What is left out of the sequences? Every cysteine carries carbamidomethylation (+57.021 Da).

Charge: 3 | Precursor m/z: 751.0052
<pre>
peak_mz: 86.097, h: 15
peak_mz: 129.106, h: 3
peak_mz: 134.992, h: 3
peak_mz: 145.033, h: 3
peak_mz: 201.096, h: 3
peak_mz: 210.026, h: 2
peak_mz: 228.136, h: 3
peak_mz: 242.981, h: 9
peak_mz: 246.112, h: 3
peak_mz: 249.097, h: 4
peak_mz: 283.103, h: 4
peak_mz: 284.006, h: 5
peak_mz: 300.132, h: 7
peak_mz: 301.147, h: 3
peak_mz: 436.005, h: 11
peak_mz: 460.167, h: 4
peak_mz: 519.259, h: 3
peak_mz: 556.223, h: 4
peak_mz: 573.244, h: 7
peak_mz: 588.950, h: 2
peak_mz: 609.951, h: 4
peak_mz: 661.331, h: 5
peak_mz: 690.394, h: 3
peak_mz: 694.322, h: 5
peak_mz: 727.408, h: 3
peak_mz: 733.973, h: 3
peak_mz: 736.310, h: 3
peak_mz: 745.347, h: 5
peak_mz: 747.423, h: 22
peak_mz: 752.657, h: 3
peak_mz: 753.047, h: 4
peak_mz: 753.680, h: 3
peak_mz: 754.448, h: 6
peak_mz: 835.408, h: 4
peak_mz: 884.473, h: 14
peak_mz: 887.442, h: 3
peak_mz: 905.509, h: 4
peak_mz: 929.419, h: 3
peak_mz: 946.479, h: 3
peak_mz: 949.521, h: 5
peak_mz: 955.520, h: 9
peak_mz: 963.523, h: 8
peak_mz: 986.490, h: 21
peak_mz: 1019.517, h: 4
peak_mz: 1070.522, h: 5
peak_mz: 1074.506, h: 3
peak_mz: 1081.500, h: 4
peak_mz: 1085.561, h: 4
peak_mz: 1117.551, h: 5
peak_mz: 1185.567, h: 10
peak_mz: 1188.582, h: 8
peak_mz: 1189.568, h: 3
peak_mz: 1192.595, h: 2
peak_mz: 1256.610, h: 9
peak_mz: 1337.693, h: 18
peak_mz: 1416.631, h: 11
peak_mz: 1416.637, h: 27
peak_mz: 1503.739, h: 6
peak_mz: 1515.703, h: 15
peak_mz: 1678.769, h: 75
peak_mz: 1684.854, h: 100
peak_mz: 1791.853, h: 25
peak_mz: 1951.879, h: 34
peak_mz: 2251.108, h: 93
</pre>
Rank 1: GNQCIYVCADDAHGSAIMLR (confidence 99%)
Elemental formula: C92H147N29O31S3 | Calculated mass: 2249.9980 Da | Error: -1.9 ppm | Backbone bonds with an ion: 12 of 19 | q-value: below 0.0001 | Protein match: Methionine--tRNA ligase (metG, Q3K7L0) | Protein's organism: Pseudomonas fluorescens
Matched peaks: L/I immonium 86.097, b3-17 283.103, b3 300.132, b4 460.167, b5-17 556.223, b5 573.244, y6 690.394, b6 736.310, y7 747.423, y8 884.473, y9 955.520, y10 1070.522, y11 1185.567, y12 1256.610, y13 1416.637, y14 1515.703, y15 1678.769, y16 1791.853, y17 1951.879

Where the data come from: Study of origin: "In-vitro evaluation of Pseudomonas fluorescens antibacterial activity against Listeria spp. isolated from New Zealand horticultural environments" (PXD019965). Sample from Pseudomonas fluorescens. Sample details: material: cells; medium: BHI broth; time: 24 h growth; extract: whole-cell lysate, tryptic digest. The digest was prepared with trypsin. Run on TripleTOF 6600.